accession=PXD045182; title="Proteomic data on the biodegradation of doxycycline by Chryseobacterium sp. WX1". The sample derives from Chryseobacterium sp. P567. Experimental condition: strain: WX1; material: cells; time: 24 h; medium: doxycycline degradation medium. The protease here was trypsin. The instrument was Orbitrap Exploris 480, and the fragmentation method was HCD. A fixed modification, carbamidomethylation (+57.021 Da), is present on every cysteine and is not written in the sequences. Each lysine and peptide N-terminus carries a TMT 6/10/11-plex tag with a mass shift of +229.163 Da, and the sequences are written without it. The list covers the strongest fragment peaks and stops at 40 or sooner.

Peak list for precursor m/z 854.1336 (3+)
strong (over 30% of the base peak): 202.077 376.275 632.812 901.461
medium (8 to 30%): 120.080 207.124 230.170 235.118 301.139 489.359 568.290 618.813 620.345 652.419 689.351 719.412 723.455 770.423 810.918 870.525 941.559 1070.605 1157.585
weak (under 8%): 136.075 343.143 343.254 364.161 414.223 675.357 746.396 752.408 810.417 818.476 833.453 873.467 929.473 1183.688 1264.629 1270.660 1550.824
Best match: IGPEGSMPHEIIEAFAYLK
Conf.: 99%
Close rivals: none close
Mods: only the fixed ones; Share of listed intensity explained: 64%; Bond coverage: 13 of 18; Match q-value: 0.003; Order not shown by the fragments: G2-S6, P8-H9
Marked peaks:
y_1	376.28
y_2	489.36
y_3	652.42
y_4	723.46
y_5	870.53
y_6	941.56
y_7	1070.61
y_8	1183.69
b_1	343.25
b_6	770.42
b_7	901.46
b_9^2	568.29
b_10^2	632.81
b_11^2	689.35
b_13^2	810.42
b_6-18	752.41
a_7	873.47
int(PH-28)	207.12
int(PH)	235.12
int(PHE)	364.16
imm. F	120.08
imm. Y	136.08
cleaved tag	230.17
b_13^2+i	810.92